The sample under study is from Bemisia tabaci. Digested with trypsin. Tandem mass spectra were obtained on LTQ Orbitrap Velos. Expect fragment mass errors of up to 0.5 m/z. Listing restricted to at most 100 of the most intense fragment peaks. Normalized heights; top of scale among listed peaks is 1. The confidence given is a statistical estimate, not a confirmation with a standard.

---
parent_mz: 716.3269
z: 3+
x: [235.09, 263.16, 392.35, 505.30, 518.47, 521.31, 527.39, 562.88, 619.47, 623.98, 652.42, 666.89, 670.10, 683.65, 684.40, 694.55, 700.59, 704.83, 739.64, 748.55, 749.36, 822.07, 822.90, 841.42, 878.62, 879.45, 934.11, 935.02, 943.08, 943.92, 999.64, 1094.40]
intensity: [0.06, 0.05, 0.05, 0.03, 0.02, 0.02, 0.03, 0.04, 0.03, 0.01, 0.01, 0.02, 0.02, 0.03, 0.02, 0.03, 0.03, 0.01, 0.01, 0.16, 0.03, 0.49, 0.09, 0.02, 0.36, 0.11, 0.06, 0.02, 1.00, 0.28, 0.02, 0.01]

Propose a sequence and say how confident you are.
  C(mmts)LELFEELAEDKENYQK: 99%

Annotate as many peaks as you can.
ion	m/z
a_2	235.09
b_2	263.16
b_3	392.35
b_4	505.30
y_8++	527.39
y_9++	562.88
y_10++	619.47
y_12++	748.55
y_13++	822.07
y_14++	878.62
y_15-H2O++	934.11
y_15++	943.08
y_16++	999.64